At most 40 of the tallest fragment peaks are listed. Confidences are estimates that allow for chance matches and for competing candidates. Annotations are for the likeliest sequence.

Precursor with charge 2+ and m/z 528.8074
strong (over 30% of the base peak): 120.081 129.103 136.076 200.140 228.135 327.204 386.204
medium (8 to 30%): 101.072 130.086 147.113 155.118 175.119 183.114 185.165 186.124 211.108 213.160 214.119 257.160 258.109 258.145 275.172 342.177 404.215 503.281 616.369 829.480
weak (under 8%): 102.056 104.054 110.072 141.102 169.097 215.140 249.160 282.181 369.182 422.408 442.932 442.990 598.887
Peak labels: y1 +K = 147.113; y2 +Q = 275.172; y3 +E = 404.215; y4 +V = 503.281; y5 +L = 616.369; y7 +NV = 829.480; b2 +NL = 228.135; b3 +N = 342.177; y1-18 = 129.103; y1-17 = 130.086; y2-18 = 257.160; y2-17 = 258.145; y3-18 = 386.204; b2-17 = 211.108; a2 = 200.140; int VL-28 = 185.165; int NV-28 = 186.124; int VL = 213.160; int NV = 214.119; int EQ = 258.109; int LNV = 327.204; Q immonium = 101.072; E immonium = 102.056
Proposed sequence: NLNVLVEQK - 0.99
Chemical formula: C46H81N13O15; Precursor error: +2.6 ppm; Protein: Transcriptional regulator, Fur family (FUT82_09400, A0A0B7GSN5); Neutral mass: 1055.600 Da

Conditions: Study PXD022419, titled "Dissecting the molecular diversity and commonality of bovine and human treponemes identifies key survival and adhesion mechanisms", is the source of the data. Conditions of this sample: material: cell pellet. Cleaved with trypsin. MS/MS acquired on Q Exactive.